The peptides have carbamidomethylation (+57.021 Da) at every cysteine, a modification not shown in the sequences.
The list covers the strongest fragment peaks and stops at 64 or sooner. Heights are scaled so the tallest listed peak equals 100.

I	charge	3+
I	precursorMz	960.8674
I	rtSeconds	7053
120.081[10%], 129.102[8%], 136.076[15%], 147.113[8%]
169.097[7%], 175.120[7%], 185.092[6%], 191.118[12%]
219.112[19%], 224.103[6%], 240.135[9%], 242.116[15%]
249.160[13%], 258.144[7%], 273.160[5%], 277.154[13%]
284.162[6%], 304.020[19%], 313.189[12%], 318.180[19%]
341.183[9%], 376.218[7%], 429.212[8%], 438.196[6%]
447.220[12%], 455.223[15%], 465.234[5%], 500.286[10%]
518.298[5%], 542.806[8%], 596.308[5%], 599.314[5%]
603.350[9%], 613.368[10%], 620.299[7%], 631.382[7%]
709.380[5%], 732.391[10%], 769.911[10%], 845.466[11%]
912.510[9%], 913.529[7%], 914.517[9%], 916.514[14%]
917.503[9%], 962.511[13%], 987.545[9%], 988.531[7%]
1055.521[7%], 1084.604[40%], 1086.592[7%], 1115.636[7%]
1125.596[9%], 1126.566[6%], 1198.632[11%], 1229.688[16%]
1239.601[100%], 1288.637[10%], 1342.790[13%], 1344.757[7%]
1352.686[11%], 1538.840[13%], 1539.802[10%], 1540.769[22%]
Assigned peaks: 147.113 (y1 +K), 376.218 (y3 +TQ), 603.350 (y5 +NL), 732.391 (y6 +E), 845.466 (y7 +L), 916.514 (y8 +A), 987.545 (y9 +A), 1084.604 (y10 +P), 542.806 (y10^2), 1198.632 (y11 +N), 1538.840 (y15), 769.911 (y15^2), 1125.596 (y21^2), 219.112 (b2 +AF), 318.180 (b3 +V), 518.298 (b5 +LS), 631.382 (b6 +L), 1115.636 (b10), 1229.688 (b11 +N), 1342.790 (b12 +I), 129.102 (y1-18), 258.144 (y2-17), 500.286 (b5-18), 613.368 (b6-18), 191.118 (a2), 224.103 (internal PSG-18), 240.135 (internal PAA), 242.116 (internal PSG), 341.183 (internal PSGV), 455.223 (internal PSGVN), 596.308 (internal PAALEN), 120.081 (F immonium)
ID: AFVLSLLNKENIPSGVNPAALENLTQK (99%)
Formula: C129H214N34O40 | Calculated monoisotopic mass: 2879.5757 Da | Error: +1.6 ppm | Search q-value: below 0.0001 | Source protein: Nickel transport system periplasmic component (nikA, A0AAI8QH13) | Measured neutral mass: 2879.580 Da | Order taken from the database: A1-F2, L4-S5, L7-E10, P13-V16, N23-L24, T25-Q26

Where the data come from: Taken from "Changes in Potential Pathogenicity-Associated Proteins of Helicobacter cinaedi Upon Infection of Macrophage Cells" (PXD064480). Organism: Helicobacter cinaedi CCUG 18818 = ATCC BAA-847. Conditions of this sample: strain: ATCC BAA-847. Digested with trypsin. Mass spectrometer used: Q Exactive HF.